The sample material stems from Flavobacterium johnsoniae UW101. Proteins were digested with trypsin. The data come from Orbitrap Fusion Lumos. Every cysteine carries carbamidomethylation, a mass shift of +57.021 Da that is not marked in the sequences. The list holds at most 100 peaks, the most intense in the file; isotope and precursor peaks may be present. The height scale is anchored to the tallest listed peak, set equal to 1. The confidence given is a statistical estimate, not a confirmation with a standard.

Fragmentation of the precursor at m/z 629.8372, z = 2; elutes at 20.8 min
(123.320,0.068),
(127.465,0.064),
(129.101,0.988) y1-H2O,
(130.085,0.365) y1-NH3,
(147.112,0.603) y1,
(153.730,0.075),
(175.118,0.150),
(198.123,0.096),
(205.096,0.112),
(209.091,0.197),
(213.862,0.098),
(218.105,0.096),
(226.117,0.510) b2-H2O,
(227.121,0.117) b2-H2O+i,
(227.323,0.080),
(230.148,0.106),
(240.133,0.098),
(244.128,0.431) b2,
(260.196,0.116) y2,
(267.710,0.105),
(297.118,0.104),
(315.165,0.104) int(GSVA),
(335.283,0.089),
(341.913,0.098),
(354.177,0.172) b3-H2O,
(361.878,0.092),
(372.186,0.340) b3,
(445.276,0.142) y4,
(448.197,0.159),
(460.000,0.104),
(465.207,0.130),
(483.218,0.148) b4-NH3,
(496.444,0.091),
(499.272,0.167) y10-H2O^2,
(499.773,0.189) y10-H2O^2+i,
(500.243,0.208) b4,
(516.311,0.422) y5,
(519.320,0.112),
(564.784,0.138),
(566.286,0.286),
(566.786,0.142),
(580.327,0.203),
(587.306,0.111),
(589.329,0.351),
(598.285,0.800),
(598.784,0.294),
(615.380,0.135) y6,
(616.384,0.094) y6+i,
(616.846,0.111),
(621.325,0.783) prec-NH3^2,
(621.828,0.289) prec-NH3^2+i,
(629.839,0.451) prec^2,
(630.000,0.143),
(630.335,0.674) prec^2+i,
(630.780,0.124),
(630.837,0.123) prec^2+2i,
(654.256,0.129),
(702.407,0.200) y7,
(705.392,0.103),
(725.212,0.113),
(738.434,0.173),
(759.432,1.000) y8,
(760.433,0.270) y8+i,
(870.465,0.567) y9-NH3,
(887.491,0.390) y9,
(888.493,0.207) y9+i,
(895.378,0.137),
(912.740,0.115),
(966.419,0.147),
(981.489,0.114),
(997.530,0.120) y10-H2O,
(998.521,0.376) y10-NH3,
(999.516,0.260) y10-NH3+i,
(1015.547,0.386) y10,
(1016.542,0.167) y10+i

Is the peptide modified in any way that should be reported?
No, there is none to report.

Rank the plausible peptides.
{"DKQQGSVANAIK": "99%"}

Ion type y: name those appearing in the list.
y1, y2, y4, y5, y6, y7, y8, y9 and y10.

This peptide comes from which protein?
MotA/TolQ/ExbB proton channel (Fjoh_0493, A5FMP4), residues 122 to 133.

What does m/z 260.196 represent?
That peak, m/z 260.196, is y2: the last 2 residues (IK), charge 1+.